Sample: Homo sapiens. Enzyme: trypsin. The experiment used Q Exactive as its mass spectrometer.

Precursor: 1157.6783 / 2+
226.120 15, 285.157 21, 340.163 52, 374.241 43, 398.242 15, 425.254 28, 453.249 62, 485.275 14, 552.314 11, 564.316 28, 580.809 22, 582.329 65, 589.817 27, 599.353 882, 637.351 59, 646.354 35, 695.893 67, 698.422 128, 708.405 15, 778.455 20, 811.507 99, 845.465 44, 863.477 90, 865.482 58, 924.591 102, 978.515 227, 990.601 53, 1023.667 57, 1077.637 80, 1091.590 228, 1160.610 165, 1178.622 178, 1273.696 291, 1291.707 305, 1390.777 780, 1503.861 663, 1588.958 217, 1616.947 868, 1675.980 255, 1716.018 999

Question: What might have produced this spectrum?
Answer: VGQLQLSHN[Deamidated]LSLVILVPQNLK - 99%

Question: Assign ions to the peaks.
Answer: 226.120 -> int(PQ), 285.157 -> b(3), 340.163 -> int(PQN), 374.241 -> y(3), 398.242 -> b(4), 453.249 -> int(PQNL), 485.275 -> y(4)-17, 580.809 -> b(11)-18(2+), 582.329 -> y(5)-17, 589.817 -> b(11)(2+), 599.353 -> y(5), 637.351 -> b(12)-18(2+), 646.354 -> b(12)(2+), 695.893 -> b(13)(2+), 698.422 -> y(6), 708.405 -> b(7)-18, 811.507 -> y(7), 845.465 -> b(8)-18, 863.477 -> b(8), 924.591 -> y(8), 978.515 -> b(9), 1023.667 -> y(9), 1091.590 -> b(10), 1160.610 -> b(11)-18, 1178.622 -> b(11), 1273.696 -> b(12)-18, 1291.707 -> b(12), 1390.777 -> b(13), 1503.861 -> b(14), 1588.958 -> y(14), 1616.947 -> b(15), 1675.980 -> y(15), 1716.018 -> b(16)

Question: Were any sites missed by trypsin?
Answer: No missed cleavages.